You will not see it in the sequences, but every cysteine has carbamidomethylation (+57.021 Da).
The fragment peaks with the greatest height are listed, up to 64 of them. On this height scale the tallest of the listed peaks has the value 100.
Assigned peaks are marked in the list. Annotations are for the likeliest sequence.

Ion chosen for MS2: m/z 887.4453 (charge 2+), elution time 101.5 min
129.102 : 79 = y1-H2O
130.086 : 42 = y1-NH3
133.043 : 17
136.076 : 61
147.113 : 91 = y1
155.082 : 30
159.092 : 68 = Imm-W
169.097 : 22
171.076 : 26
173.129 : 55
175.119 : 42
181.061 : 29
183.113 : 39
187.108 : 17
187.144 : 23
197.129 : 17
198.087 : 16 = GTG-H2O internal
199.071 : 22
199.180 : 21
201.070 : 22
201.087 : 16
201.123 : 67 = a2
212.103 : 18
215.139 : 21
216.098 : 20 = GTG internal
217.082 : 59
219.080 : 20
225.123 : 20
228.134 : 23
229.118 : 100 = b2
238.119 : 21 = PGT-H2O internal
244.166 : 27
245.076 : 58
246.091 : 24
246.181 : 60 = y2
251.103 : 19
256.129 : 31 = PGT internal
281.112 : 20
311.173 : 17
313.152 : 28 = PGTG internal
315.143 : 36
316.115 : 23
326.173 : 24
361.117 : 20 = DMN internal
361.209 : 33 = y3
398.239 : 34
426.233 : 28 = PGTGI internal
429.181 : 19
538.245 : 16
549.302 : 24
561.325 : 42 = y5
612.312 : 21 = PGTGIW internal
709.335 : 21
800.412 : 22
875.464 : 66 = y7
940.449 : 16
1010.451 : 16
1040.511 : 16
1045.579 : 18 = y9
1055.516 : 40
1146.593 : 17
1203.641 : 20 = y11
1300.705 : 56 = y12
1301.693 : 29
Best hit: LDMNPGTGIWQSIDVK
ID confidence: confident
Calculated monoisotopic mass: 1772.8767 Da; Error: -0.4 ppm; Source protein: Growth/differentiation factor 8 (MSTN, O14793); Residues: 194-209; Protein's organism: Homo sapiens; Neutral mass: 1772.876 Da; Stretches of unproven order: L1-D2, M3-N4, G6-T7, G8-I9, W10-Q11, S12-I13

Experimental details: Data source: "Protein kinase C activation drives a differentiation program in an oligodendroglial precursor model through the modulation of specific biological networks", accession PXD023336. Taxonomy: Homo sapiens. The sample: strain: MO3.13 oligodendroglial cell line; material: cells; treatment: untreated control; medium: DMEM high glucose with 10% FBS. Protease for the digest: trypsin. Peptides were fragmented with HCD and the spectra were recorded on Q Exactive.